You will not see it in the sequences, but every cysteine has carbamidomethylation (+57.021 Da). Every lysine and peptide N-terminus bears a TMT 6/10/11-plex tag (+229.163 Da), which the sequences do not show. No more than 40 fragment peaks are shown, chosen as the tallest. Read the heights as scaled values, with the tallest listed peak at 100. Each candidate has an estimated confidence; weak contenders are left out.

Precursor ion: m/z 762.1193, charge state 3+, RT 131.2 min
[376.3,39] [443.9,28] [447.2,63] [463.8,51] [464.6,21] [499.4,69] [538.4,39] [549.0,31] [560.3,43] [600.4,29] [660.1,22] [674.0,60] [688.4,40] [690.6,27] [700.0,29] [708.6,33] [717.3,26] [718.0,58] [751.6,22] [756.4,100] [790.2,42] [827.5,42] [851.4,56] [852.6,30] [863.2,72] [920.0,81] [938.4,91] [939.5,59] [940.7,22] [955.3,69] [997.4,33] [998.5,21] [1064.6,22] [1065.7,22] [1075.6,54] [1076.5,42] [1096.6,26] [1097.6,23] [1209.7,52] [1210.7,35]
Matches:
1) AAVEINVAVLHSYQLAK | confident
Modified residues: only the fixed ones
Chemical formula: C99[13C]8H176N24[15N]2O28
Error: +0.2 ppm
Matched intensity: 71%
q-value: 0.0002
Protein: Nitric oxide synthase 3 (NOS3, P29474)
Measured neutral mass: 2283.336 Da
What each peak is:
[376.3,39][y1] [443.9,28][?] [447.2,63][y2] [463.8,51][?] [464.6,21][?] [499.4,69][b8++] [538.4,39][y7++] [549.0,31][b9++] [560.3,43][y3] [600.4,29][b4] [660.1,22][?] [674.0,60][b11++] [688.4,40][y4] [690.6,27][?] [700.0,29][?] [708.6,33][?] [717.3,26][b12++] [718.0,58][?] [751.6,22][?] [756.4,100][precursor-H2O+++] [790.2,42][?] [827.5,42][b6] [851.4,56][y5] [852.6,30][y5 isotope] [863.2,72][b14++] [920.0,81][?] [938.4,91][y6] [939.5,59][y6 isotope] [940.7,22][?] [955.3,69][b16++] [997.4,33][b8] [998.5,21][b8 isotope] [1064.6,22][?] [1065.7,22][?] [1075.6,54][y7] [1076.5,42][y7 isotope] [1096.6,26][b9] [1097.6,23][?] [1209.7,52][b10] [1210.7,35][b10 isotope]

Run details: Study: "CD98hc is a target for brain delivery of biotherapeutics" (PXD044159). The specimen is from Homo sapiens. The sample was digested using trypsin. Fragment spectra were generated by CID and measured on Orbitrap Fusion. Fragments were measured at unit resolution, so match them within 0.5 m/z.